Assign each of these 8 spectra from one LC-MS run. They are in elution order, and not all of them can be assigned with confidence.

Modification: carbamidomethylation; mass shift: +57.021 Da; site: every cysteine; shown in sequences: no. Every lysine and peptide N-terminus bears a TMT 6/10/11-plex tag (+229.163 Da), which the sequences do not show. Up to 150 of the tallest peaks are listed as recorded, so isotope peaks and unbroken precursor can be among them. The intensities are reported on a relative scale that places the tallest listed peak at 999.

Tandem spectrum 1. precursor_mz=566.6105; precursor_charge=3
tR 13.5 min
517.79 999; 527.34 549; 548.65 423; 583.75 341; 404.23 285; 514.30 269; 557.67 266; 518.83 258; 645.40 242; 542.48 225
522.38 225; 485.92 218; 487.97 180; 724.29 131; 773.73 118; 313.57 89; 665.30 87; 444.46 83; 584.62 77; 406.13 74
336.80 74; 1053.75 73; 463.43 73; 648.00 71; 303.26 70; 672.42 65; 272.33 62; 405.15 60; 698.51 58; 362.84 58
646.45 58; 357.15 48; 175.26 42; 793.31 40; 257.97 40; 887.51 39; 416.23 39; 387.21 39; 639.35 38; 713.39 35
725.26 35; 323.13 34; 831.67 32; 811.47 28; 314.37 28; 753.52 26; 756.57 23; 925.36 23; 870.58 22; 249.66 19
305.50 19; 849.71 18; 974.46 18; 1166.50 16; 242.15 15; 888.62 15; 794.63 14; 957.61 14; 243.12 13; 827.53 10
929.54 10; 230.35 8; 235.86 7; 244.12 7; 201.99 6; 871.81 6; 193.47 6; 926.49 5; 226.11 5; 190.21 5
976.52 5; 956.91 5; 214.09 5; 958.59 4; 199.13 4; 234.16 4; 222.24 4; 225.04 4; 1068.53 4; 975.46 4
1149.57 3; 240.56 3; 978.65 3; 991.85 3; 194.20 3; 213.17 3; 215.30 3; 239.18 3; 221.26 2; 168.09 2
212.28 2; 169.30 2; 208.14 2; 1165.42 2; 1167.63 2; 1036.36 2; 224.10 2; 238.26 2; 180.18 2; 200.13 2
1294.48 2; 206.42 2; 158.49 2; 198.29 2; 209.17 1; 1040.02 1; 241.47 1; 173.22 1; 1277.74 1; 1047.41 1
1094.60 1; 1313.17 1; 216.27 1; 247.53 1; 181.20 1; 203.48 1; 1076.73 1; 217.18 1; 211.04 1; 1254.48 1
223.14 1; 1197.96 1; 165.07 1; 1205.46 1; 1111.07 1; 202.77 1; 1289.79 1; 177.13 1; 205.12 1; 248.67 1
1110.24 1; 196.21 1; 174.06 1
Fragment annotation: 175.26 (y1); 303.26 (y2); 404.23 (y3); 645.40 (y5); 773.73 (y6); 887.51 (y7); 444.46 (y7^2); 487.97 (y8^2); 724.29 (b4); 811.47 (b5); 925.36 (b6); 463.43 (b6^2); 527.34 (b7^2); 583.75 (b8^2); 648.00 (b9^2); 698.51 (b10^2); 514.30 (y4-18); 870.58 (y7-17); 793.31 (b5-18); 753.52 (b11-18^2); 405.15 (y3 iso1); 646.45 (y5 iso1); 725.26 (b4 iso1); 888.62 (y7 iso1); 926.49 (b6 iso1)
Best match: AS[Phospho]QQSNQIQTQR [confident, 99%]
Matched intensity: 42%; Protein's organism: Homo sapiens

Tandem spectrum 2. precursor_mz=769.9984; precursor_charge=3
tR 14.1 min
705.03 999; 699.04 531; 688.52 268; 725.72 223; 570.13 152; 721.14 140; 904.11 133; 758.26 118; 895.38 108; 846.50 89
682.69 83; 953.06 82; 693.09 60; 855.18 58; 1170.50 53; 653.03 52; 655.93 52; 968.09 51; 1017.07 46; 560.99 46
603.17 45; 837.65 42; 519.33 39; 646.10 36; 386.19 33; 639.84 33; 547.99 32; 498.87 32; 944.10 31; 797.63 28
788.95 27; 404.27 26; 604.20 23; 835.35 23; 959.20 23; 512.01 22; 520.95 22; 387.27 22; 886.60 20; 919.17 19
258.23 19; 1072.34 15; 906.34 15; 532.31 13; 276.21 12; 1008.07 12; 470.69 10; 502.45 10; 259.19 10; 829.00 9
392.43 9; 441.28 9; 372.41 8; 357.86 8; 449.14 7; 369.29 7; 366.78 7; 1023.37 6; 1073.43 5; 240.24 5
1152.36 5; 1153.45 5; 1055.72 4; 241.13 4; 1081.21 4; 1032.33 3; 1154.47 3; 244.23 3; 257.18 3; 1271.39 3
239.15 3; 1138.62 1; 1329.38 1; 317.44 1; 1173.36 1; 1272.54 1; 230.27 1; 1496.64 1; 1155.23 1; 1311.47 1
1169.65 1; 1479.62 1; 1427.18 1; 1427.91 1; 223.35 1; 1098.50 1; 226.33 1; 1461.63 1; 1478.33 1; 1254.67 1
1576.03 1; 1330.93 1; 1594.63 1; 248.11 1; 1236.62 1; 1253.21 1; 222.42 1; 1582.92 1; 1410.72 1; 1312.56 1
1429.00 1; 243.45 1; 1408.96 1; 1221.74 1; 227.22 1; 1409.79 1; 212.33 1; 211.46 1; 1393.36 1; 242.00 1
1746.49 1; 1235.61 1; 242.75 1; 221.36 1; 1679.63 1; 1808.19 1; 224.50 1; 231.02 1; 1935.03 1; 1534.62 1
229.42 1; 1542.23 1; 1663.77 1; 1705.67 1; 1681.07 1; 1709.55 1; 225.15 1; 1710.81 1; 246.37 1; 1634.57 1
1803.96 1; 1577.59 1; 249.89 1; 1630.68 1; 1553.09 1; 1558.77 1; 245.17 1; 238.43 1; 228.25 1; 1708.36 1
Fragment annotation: 404.27 (y3); 835.35 (y7); 1170.50 (y10); 797.63 (y13^2); 570.13 (b7^2); 895.38 (b13^2); 953.06 (b14^2); 1017.07 (b15^2); 721.14 (b16^3); 386.19 (y3-18); 705.03 (y12-18^2); 520.95 (b7-98^2); 653.03 (b9-98^2); 846.50 (b13-98^2); 886.60 (b13-18^2); 904.11 (b14-98^2); 944.10 (b14-18^2); 603.17 (b14-98^3); 968.09 (b15-98^2); 688.52 (b10-98^2 or b16-98^3)
Best match: SQIRS[Phospho]RTPS[Phospho]ASNDDQQE [unlikely, 25%]; or S[Phospho]QIRSRTPS[Phospho]ASNDDQQE [unlikely, 20%]; or SQIRS[Phospho]RT[Phospho]PSASNDDQQE [unlikely, 15%]; or SQIRSRT[Phospho]PS[Phospho]ASNDDQQE [unlikely, 15%]; or none of these [unlikely, 25%]
The doubt is over which residue is modified.

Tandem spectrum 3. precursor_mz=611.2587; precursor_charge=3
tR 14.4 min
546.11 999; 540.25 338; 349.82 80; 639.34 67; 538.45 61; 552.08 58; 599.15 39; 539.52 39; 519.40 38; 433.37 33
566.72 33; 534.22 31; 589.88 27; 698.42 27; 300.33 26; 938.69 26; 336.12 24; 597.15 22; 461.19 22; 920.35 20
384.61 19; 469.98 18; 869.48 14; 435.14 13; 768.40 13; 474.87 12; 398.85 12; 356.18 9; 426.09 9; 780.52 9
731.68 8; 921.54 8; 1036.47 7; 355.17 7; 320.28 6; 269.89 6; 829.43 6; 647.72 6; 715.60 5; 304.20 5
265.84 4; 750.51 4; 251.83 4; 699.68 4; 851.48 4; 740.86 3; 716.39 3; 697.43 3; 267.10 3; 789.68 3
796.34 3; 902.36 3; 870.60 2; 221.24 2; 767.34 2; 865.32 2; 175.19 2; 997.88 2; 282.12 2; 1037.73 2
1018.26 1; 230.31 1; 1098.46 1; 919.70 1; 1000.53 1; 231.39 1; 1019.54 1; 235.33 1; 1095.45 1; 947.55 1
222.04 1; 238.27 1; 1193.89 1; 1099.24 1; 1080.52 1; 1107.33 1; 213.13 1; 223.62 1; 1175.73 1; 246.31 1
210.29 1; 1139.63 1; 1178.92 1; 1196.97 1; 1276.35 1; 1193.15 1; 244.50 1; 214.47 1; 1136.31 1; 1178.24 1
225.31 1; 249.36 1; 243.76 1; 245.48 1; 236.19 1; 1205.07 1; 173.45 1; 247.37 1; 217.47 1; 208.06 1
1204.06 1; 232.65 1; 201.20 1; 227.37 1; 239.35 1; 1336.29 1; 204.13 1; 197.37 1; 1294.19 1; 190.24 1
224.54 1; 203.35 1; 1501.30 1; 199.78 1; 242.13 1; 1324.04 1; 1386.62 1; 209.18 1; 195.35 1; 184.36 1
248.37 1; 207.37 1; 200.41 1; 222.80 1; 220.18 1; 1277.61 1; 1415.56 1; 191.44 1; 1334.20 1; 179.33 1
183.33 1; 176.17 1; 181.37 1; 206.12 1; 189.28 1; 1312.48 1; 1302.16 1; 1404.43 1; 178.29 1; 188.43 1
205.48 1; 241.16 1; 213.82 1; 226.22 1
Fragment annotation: 538.45 (y4); 639.34 (y5); 597.15 (b7^2); 300.33 (b3-98^2); 698.42 (b4-98); 349.82 (b4-98^2); 433.37 (b5-98^2)
Best match: YHS[Phospho]VS[Phospho]TETPHER [probable, 95%]
Matched intensity: 14%; Protein's organism: Homo sapiens

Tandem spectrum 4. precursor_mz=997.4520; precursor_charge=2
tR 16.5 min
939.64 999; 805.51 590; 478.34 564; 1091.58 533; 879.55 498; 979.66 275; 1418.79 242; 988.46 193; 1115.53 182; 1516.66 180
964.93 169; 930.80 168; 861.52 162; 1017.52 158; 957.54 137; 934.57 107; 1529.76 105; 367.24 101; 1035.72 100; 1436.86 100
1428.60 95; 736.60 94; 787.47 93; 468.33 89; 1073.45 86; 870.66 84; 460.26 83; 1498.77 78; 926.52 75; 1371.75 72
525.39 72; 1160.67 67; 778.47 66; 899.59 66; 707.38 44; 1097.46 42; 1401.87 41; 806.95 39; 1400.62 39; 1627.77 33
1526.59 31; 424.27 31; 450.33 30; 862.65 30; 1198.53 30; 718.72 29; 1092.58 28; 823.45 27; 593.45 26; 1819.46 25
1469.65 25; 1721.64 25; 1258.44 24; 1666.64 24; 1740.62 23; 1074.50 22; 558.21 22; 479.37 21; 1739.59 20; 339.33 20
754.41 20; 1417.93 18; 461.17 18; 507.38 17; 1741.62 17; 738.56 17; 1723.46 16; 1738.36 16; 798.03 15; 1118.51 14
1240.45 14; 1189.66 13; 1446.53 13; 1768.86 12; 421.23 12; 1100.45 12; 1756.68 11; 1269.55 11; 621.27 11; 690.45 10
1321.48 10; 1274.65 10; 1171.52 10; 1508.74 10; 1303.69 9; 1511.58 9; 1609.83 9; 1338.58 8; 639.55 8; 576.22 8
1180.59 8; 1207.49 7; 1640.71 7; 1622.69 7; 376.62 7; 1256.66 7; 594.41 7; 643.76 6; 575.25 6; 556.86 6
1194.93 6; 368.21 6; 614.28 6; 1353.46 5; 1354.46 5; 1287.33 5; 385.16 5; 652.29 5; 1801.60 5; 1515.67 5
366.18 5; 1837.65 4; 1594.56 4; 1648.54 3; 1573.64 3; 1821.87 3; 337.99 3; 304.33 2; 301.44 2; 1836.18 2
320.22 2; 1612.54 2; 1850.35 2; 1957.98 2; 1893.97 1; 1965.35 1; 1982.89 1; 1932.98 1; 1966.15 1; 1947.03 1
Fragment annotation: 478.34 (y4); 593.45 (y5); 707.38 (y6); 778.47 (y7); 879.55 (y8); 1091.58 (y10); 1258.44 (y11); 1469.65 (y13); 1526.59 (y14); 1627.77 (y15); 367.24 (b1); 468.33 (b2); 525.39 (b3); 736.60 (b5); 1115.53 (b8); 1516.66 (b12); 787.47 (b13^2); 460.26 (y4-18); 1160.67 (y11-98); 1274.65 (y12-98); 1371.75 (y13-98); 1428.60 (y14-98); 1529.76 (y15-98); 450.33 (b2-18); 805.51 (b6-98); 1017.52 (b8-98); 1097.46 (b8-18); 1198.53 (b9-18); 1189.66 (b10-98); 1303.69 (b11-98); 1418.79 (b12-98); 1498.77 (b12-18); 861.52 (y8-18 or b15-98^2); 988.46 (precursor-18^2); 368.21 (b1 iso1); 461.17 (y4-18 iso1); 479.37 (y4 iso1); 1092.58 (y10 iso1)
Best match: HTGPNS[Phospho]PDTANDGFVR [confident, 99%]
Matched intensity: 59%

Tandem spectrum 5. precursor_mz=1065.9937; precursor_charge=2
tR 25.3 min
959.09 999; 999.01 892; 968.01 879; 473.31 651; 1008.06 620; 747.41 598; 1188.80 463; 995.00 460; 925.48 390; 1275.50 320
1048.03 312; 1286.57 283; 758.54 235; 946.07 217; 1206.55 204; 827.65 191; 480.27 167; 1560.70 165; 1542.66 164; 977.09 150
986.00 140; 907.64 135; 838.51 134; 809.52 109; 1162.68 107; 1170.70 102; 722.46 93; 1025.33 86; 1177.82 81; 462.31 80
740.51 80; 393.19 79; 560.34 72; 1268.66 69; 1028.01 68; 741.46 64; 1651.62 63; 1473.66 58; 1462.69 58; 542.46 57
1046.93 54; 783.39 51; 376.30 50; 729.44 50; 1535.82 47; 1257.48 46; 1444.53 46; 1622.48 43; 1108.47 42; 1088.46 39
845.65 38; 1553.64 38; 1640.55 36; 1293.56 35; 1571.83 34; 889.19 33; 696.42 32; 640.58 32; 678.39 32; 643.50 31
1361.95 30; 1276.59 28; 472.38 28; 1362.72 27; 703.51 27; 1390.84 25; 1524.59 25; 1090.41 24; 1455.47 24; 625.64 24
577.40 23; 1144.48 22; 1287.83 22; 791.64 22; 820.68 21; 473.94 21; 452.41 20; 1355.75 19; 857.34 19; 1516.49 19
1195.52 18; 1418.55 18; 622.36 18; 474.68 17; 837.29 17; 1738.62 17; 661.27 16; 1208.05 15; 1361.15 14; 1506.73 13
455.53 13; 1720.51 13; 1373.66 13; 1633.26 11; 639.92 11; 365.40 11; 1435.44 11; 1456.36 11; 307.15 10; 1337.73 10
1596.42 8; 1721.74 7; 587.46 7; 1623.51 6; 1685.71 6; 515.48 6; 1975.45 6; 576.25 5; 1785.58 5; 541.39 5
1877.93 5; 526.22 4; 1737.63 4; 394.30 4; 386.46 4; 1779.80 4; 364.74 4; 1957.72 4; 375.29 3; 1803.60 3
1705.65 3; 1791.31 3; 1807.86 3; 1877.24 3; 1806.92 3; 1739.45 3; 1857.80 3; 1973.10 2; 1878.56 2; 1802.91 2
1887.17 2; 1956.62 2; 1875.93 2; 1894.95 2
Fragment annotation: 376.30 (y1); 473.31 (y2); 838.51 (y5); 925.48 (y6); 1088.46 (y7); 1286.57 (y9); 1651.62 (y12); 393.19 (b1); 480.27 (b2); 577.40 (b3); 678.39 (b4); 1206.55 (b8); 1293.56 (b9); 542.46 (y3-98); 643.50 (y4-98); 740.51 (y5-98); 1188.80 (y9-98); 1268.66 (y9-18); 1355.75 (y10-98); 1553.64 (y12-98); 462.31 (b2-18); 560.34 (b3-17); 747.41 (b5-98); 1025.33 (b7-18); 1108.47 (b8-98); 1275.50 (b9-18); 1473.66 (b11-18); 1560.70 (b12-98); 452.41 (a2); 394.30 (b1 iso1)
Best match: YSPTS[Phospho]PTYSPTS[Phospho]PK [likely, 70%]; or YSPTS[Phospho]PTYSPT[Phospho]SPK [unlikely, 25%]; or YSPTS[Phospho]PTYS[Phospho]PTSPK [unlikely, 5%]
The doubt is over which residue is modified.
Protein's organism: Homo sapiens

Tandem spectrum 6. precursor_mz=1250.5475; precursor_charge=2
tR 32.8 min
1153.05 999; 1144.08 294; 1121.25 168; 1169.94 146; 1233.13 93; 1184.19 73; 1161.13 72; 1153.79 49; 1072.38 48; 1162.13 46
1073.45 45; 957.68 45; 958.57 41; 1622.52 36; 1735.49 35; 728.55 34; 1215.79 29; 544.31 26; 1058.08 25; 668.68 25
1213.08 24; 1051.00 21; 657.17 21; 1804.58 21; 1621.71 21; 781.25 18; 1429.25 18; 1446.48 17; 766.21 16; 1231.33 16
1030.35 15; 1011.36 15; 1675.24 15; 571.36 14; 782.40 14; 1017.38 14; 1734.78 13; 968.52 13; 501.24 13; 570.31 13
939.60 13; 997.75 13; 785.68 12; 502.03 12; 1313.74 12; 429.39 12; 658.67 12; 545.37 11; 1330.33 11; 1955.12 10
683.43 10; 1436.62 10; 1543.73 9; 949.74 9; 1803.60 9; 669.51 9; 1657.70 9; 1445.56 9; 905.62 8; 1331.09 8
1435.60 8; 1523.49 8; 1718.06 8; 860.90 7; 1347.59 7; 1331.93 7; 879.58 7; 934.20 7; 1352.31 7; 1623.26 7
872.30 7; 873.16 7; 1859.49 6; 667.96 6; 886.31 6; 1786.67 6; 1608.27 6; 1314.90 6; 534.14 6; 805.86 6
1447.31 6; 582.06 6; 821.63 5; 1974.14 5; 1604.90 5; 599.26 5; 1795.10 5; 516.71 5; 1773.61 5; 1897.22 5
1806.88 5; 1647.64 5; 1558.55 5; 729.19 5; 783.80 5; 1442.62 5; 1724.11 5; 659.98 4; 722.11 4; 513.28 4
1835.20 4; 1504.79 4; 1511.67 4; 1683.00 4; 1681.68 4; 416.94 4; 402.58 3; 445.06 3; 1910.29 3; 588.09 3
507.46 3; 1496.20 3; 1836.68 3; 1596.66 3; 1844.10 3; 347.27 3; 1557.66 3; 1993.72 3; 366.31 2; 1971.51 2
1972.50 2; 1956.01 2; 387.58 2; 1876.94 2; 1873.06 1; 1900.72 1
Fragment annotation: 544.31 (b3); 728.55 (b5); 957.68 (b8); 1072.38 (b9); 1621.71 (b14); 545.37 (b3 iso1)
Best match: NSLLAGGDDDTM[Oxidation]SVIS[Phospho]GIS[Phospho]SR [possible, 45%]; or NSLLAGGDDDTM[Oxidation]SVIS[Phospho]GISS[Phospho]R [possible, 40%]; or none of these [unlikely, 15%]
The doubt is over which residue is modified.
Protein's organism: Homo sapiens

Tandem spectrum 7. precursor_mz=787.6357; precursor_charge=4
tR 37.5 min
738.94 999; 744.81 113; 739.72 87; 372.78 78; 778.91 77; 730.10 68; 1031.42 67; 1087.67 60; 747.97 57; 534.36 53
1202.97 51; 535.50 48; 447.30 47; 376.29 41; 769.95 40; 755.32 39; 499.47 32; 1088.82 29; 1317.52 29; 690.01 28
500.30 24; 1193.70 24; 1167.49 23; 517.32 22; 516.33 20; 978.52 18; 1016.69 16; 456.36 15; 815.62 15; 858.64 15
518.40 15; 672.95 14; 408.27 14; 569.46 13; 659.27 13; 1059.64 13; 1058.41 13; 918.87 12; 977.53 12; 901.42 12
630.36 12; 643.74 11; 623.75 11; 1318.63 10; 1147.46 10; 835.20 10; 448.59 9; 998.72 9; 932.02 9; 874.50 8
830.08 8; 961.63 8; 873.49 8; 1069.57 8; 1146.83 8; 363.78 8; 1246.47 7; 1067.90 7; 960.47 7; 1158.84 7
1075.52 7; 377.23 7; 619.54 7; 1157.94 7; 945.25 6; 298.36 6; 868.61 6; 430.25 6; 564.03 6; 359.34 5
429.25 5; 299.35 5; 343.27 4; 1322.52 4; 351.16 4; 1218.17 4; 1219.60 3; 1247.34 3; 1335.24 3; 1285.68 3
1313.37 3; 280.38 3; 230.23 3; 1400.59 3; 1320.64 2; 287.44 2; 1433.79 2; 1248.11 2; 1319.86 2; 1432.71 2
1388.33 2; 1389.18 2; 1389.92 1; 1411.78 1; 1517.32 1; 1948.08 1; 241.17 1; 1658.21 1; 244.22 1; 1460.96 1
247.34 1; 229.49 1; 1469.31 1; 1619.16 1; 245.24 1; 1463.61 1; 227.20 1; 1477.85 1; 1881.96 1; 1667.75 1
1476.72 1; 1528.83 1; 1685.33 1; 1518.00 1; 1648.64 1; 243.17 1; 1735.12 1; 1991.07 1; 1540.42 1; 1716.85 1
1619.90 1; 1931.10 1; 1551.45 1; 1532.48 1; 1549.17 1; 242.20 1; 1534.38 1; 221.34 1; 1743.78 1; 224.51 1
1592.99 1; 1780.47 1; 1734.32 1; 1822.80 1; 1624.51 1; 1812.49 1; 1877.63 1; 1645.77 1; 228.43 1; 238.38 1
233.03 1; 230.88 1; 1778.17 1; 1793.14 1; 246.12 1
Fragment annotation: 376.29 (y1); 447.30 (y2); 534.36 (y3); 372.78 (y5^2); 1031.42 (y16^2); 1087.67 (b9); 1167.49 (b19^2); 1202.97 (b20^2); 517.32 (y3-17); 1193.70 (b20-18^2); 377.23 (y1 iso1); 1088.82 (b9 iso1)
Best match: LILTDSGSAPTFCS[Phospho]DDEDVAPLSAK [likely, 70%]; or LILTDSGSAPT[Phospho]FCSDDEDVAPLSAK [unlikely, 10%]; or LILTDS[Phospho]GSAPTFCSDDEDVAPLSAK [unlikely, 5%]; or none of these [unlikely, 15%]
The doubt is over which residue is modified.
Protein's organism: Homo sapiens

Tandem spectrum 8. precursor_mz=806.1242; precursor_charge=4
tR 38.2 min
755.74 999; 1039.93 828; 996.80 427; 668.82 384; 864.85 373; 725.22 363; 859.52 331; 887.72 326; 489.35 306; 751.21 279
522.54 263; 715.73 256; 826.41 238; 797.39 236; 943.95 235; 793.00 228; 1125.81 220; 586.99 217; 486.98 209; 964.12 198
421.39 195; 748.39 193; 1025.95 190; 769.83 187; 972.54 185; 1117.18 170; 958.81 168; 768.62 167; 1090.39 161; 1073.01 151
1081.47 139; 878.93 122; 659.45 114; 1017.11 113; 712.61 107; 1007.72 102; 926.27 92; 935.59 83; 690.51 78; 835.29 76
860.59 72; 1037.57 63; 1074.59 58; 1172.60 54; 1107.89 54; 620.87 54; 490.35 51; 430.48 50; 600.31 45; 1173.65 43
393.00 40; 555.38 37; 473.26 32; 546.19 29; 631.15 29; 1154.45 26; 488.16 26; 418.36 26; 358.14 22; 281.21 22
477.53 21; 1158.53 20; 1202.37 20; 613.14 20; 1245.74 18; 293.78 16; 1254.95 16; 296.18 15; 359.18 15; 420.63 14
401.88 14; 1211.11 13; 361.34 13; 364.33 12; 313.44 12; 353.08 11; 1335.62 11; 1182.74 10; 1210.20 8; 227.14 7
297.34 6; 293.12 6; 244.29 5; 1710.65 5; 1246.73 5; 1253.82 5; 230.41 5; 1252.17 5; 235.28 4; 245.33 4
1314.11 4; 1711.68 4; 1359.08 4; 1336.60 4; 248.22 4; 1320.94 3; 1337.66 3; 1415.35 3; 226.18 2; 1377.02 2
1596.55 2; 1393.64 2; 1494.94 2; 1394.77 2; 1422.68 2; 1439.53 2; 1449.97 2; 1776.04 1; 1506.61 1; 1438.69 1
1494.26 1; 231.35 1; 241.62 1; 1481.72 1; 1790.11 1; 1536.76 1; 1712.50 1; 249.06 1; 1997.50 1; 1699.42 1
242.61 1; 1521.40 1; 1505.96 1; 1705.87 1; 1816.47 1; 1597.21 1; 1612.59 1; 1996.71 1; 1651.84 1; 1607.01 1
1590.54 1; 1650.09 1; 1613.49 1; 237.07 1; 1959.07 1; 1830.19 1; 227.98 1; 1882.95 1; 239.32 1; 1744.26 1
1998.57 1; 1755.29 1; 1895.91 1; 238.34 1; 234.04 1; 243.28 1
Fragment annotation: 631.15 (y5); 1154.45 (y10); 887.72 (y13^2); 943.95 (y14^2); 1090.39 (y16^2); 1125.81 (y17^2); 418.36 (b2); 489.35 (b3); 859.52 (b7); 430.48 (b7^2); 972.54 (b8); 486.98 (b8^2); 522.54 (b9^2); 1172.60 (b10); 586.99 (b10^2); 668.82 (b11^2); 725.22 (b12^2); 769.83 (b17^3); 826.41 (b19^3); 864.85 (b20^3); 958.81 (b22^3); 996.80 (b23^3); 1039.93 (b24^3); 613.14 (y5-18); 964.12 (b23-98^3); 1025.95 (y15^2 or b15-18^2); 490.35 (b3 iso1); 860.59 (b7 iso1); 1173.65 (b10 iso1)
Best match: MGAPESGLAEYLFDKHTLGDS[Phospho]DNES [possible, 55%]; or MGAPESGLAEYLFDKHTLGDSDNES[Phospho] [unlikely, 35%]
The doubt is over which residue is modified.
Protein's organism: Homo sapiens

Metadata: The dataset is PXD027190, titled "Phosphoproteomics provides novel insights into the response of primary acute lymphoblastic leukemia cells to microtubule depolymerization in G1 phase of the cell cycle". Species: Homo sapiens. The study asks which protein expression and phosphorylation changes follow microtubule depolymerization by vincristine in G1-phase primary acute lymphoblastic leukemia cells. Elutriated G1 cells were treated with vehicle or vincristine for 12 h, with or without palbociclib pretreatment to block death induction, in biological triplicate and measured by TMT-multiplexed phosphoproteomics and total proteomics. Conditions of this sample: strain: ALL-5 primary acute lymphoblastic leukemia cells; material: cells (G1 phase, elutriated); health: acute lymphoblastic leukemia; medium: Iscove's Modified Dulbecco's Medium with supplements; extract: phosphopeptide enriched (TiO2 and Fe-NTA). Protein cleavage by trypsin. Measurements were performed with Orbitrap Fusion Lumos as the instrument. Expect fragment mass errors of up to 0.5 m/z.